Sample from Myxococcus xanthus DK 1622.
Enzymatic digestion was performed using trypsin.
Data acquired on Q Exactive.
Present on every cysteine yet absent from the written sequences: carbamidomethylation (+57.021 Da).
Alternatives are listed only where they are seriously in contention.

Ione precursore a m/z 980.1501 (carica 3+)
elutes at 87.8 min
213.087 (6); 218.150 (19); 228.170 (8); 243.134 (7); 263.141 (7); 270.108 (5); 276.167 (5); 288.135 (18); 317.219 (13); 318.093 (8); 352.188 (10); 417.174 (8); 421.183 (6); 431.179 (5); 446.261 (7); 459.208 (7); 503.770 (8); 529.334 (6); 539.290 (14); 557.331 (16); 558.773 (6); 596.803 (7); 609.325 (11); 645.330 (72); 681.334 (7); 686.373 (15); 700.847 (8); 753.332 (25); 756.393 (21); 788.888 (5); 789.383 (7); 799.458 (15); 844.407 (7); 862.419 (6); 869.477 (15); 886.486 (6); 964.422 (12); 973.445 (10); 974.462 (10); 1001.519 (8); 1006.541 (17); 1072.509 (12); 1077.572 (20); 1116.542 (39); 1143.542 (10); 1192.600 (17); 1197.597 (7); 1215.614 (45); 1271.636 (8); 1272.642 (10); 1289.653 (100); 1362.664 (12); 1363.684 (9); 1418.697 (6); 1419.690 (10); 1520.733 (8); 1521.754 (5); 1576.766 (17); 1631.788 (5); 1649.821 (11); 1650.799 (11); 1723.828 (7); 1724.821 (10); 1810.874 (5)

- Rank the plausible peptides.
  KVSEIELSDDVFGTEPN(deam)AHLFYEVAK (99%)

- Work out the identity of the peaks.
  - y2, 218.150
- y3, 317.219
- y4, 446.261
- y5, 609.325
- y6, 756.393
- y7, 869.477
- y8, 1006.541
- y8²⁺, 503.770
- y9, 1077.572
- y9²⁺, 539.290
- y10, 1192.600
- y10²⁺, 596.803
- y11, 1289.653
- y11²⁺, 645.330
- y12, 1418.697
- y14, 1576.766
- y14²⁺, 788.888
- y15, 1723.828
- y15²⁺, 862.419
- b2, 228.170
- b5, 557.331
- b6, 686.373
- b7, 799.458
- b8, 886.486
- b9, 1001.519
- b10, 1116.542
- b10²⁺, 558.773
- b11, 1215.614
- b13, 1419.690
- b14, 1520.733
- y11-H2O, 1271.636
- y12-H2O²⁺, 700.847
- b11-H2O, 1197.597
- b15-H2O, 1631.788
- a5, 529.334
- int. PN(deam), 213.087
- int. EI, 243.134
- int. SDD, 318.093
- int. PN(deam)AH, 421.183
- int. LSDD, 431.179
- int. SEIE, 459.208
- int. PN(deam)AHLF, 681.334
- y14²⁺ iso1, 789.383
- y11-H2O iso1, 1272.642
- y15 iso1, 1724.821

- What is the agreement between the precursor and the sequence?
  The calculated m/z is 980.1501, so the error is 0.0 ppm.

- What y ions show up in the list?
  y2, y3, y4, y5, y6, y7, y8, y9, y10, y11, y12, y14 and y15.